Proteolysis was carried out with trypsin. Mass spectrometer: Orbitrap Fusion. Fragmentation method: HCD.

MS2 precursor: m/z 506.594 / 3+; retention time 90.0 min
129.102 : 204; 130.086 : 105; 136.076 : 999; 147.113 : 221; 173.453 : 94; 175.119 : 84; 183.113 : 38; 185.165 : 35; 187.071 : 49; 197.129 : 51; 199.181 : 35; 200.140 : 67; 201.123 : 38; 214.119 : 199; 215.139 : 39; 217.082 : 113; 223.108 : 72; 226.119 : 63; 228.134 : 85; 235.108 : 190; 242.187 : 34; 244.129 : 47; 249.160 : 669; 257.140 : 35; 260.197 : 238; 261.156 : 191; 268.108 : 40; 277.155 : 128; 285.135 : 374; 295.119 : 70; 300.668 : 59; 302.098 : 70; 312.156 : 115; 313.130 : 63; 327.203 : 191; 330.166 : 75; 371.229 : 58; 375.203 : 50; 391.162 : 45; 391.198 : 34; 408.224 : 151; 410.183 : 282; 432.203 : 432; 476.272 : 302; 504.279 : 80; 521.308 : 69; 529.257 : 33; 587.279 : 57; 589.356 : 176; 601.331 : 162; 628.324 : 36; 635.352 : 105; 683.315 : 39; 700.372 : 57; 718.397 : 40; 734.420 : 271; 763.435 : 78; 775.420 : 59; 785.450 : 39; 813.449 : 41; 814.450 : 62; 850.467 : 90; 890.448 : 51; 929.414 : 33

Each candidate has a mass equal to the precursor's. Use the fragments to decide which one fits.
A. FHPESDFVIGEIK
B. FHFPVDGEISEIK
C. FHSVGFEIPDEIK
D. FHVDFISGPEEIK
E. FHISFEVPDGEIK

Selected: B, FHFPVDGEISEIK. Matched ions (b and y): 4 for A, 12 for B, 4 for C, 3 for D and 3 for E.

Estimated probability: 99%
Assignments: 432.203 [b3] | 285.135 [b2] | 476.272 [y4] | 260.197 [y2] | 147.113 [y1] | 129.102 [y1-H2O] | 589.356 [y5] | 312.156 [int(PVD)] | 130.086 [y1-NH3] | 330.166 [int(EIS)] | 302.098 [int(DGE)] | 775.420 [y7] | 371.229 [y3-H2O] | 890.448 [y8] | 718.397 [y6] | 628.324 [b5] | 257.140 [a2] | 242.187 [y2-H2O] | 529.257 [b4] | 929.414 [b8]
Probably mixed in: YIVNLFNK [z=2] - 261.156 [y2] | 277.155 [b2] | 408.224 [y3] | 521.308 [y4] | 635.352 [y5] | 734.420 [y6]